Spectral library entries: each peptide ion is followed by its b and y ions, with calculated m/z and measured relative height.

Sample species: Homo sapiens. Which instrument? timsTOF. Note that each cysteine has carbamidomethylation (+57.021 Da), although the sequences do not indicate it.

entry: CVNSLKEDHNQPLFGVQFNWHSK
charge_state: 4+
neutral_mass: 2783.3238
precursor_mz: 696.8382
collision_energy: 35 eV
mz_values: [234.145,260.106,371.204,374.149,409.701,416.205,461.181,473.730,542.248,557.283,574.265,599.269,663.299,671.326,711.825,730.378,768.367,818.394,870.412,919.946,919.958,946.430,946.453,1045.521,1102.543,1206.098]
intensity_values: [29,84,43,97,55,26,48,52,44,38,34,61,74,35,59,43,71,47,100,59,60,46,39,47,28,52]
ion: ["y2","b2","y3","b3","y6^2+","b7^2+","b4","y7^2+","b9^2+","y4","b5","b10^2+","b11^2+","y5","b12^2+","y12^2+","b13^2+","y6","b15^2+","b16^2+","y15^2+","b8","y7","y8","y9","y20^2+"]

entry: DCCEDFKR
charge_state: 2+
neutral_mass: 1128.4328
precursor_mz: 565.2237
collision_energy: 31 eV
mz_values: [276.065,303.214,436.096,450.282,565.309,680.165,694.352,854.383]
intensity_values: [14,5,5,78,68,33,51,100]
ion: ["b2","y2","b3","y3","y4","b5","y5","y6"]

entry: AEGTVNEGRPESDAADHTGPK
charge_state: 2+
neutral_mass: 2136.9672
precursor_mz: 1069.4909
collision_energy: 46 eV
mz_values: [301.187,539.294,796.395,914.433,998.454]
intensity_values: [100,35,59,82,80]
ion: ["y3","y5","y8","b9","y10"]

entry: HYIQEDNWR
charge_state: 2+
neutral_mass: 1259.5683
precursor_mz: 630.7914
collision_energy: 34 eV
mz_values: [301.130,414.214,475.241,542.272,590.268,719.311,786.342,847.369,900.385,960.453,1123.517]
intensity_values: [100,47,51,26,28,37,43,46,21,50,91]
ion: ["b2","b3","y3","b4","y4","y5","b6","y6","b7","y7","y8"]

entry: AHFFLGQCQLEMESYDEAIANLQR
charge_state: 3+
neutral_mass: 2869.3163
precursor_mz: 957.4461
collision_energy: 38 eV
mz_values: [303.178,356.172,416.262,503.240,530.305,545.250,596.801,601.342,601.792,616.324,666.314,673.346,714.426,731.834,770.359,785.463,796.355,801.404,839.871,891.422,914.505,921.403,961.435,978.916,1029.532,1043.438,1078.956,1089.493,1135.498,1171.017,1192.596,1279.628,1331.617,1331.620,1408.670,1462.661,1539.711]
intensity_values: [27,18,15,28,30,26,27,100,29,31,48,33,65,14,23,23,21,7,30,19,16,46,24,20,11,39,34,21,50,11,23,32,43,3,16,15,9]
ion: ["y2","b3","y3","b4","y4","b9^2+","y10^2+","y5","b10^2+","b5","b11^2+","b6","y6","b12^2+","y13^2+","y7","b13^2+","b7","b14^2+","y15^2+","y8","b15^2+","b8","b16^2+","y9","b17^2+","b18^2+","b9","b19^2+","b20^2+","y10","y11","y22^2+","b11","y12","b12","y13"]

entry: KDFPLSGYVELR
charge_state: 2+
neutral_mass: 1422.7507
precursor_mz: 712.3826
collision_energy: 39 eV
mz_values: [244.129,288.203,391.198,488.250,601.334,688.366,736.399,745.388,823.431,908.451,936.515,1033.568,1136.562,1180.636]
intensity_values: [23,22,36,52,47,7,64,62,80,7,53,100,18,33]
ion: ["b2","y2","b3","b4","b5","b6","y6","b7","y7","b8","y8","y9","b10","y10"]

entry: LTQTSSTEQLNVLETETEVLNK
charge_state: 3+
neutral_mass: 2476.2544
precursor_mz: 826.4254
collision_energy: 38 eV
mz_values: [374.240,473.308,588.311,602.351,618.309,703.398,719.357,832.441,933.489,976.458,1062.531,1089.542,1175.615,1501.811]
intensity_values: [70,42,100,78,20,49,22,78,28,15,34,9,32,28]
ion: ["y3","y4","y10^2+","y5","b6","y6","b7","y7","y8","b9","y9","b10","y10","y13"]

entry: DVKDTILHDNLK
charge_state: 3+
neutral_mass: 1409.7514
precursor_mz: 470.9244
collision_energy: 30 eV
mz_values: [477.274,489.267,559.272,626.326,739.410,852.494,953.541,1151.569]
intensity_values: [92,42,40,100,56,58,20,87]
ion: ["y8^2+","y4","b5","y5","y6","y7","y8","b10"]

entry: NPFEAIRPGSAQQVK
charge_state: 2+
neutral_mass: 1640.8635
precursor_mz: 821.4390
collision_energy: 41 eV
mz_values: [359.171,374.240,488.214,502.298,559.251,573.336,672.335,814.442,828.436,970.543,1154.664,1268.638]
intensity_values: [37,80,84,100,15,31,50,59,40,39,47,38]
ion: ["b3","y3","b4","y4","b5","y5","b6","y8","b7","y9","y11","b12"]

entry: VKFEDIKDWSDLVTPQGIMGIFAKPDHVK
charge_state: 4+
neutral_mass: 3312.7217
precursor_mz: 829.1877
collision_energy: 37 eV
mz_values: [383.240,471.264,504.282,556.317,595.320,619.309,621.837,732.393,738.872,770.919,788.406,794.452,819.445,838.930,869.969,919.503,941.520,975.515,979.997,1033.559,1036.539,1111.626,1242.666,1363.653]
intensity_values: [19,50,82,62,28,57,35,57,59,41,52,68,55,56,100,61,66,51,42,66,8,39,81,41]
ion: ["y3","y8^2+","b4","y10^2+","y5","b5","y11^2+","b6","b12^2+","y14^2+","b13^2+","y7","y15^2+","b14^2+","y16^2+","y17^2+","y8","b8","b17^2+","y19^2+","b18^2+","y10","y11","b11"]

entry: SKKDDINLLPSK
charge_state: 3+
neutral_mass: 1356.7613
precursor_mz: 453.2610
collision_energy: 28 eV
mz_values: [234.145,287.645,331.198,344.187,344.229,444.282,459.256,557.366,574.283,671.409,687.367,801.410,914.494]
intensity_values: [41,30,63,92,46,26,63,60,52,100,66,59,7]
ion: ["y2","b5^2+","y3","b6^2+","b3","y4","b4","y5","b5","y6","b6","b7","b8"]

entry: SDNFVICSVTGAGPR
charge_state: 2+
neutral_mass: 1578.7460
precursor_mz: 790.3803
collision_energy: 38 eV
mz_values: [317.109,329.193,457.252,464.178,558.299,563.246,657.368,676.330,744.400,904.431,1017.515,1116.583]
intensity_values: [71,60,32,85,45,61,72,90,7,14,56,100]
ion: ["b3","y3","y5","b4","y6","b5","y7","b6","y8","y9","y10","y11"]